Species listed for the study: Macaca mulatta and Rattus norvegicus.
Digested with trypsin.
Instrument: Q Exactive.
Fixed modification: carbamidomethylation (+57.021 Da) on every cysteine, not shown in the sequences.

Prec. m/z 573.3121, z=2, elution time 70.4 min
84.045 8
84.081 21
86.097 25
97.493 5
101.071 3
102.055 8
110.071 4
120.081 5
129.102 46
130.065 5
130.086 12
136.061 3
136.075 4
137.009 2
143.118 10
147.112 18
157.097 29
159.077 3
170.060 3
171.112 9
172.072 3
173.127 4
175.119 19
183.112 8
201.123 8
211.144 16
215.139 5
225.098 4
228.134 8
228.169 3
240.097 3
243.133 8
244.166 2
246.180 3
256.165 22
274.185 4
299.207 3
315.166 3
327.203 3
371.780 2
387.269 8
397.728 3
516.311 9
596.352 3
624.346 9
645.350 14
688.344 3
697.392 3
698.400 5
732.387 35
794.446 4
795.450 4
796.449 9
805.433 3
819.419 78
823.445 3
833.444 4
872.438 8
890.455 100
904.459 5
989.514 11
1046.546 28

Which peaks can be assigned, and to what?
175.119 -> y1 | 274.185 -> y2 | 387.269 -> y3 | 516.311 -> y4 | 645.350 -> y5 | 732.387 -> y6 | 819.419 -> y7 | 890.455 -> y8 | 989.514 -> y9 | 1046.546 -> y10 | 157.097 -> b2 | 256.165 -> b3 | 327.203 -> b4 | 872.438 -> b9 | 129.102 -> a2 | 228.169 -> a3 | 299.207 -> a4 | 143.118 -> VA-CO internal | 159.077 -> AS internal | 171.112 -> VA internal | 215.139 -> EL-CO internal | 228.134 -> GVA internal | 243.133 -> EL internal | 315.166 -> GVAS internal | 84.045 -> E-H2O immonium | 86.097 -> L/I immonium | 102.055 -> E immonium

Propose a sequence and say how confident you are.
VGVASSEELVR (prob. 99%)

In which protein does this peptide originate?
Synaptosomal-associated protein 29 (EGK_02822, A0A8J8XR51, Macaca mulatta), residues 73 to 83.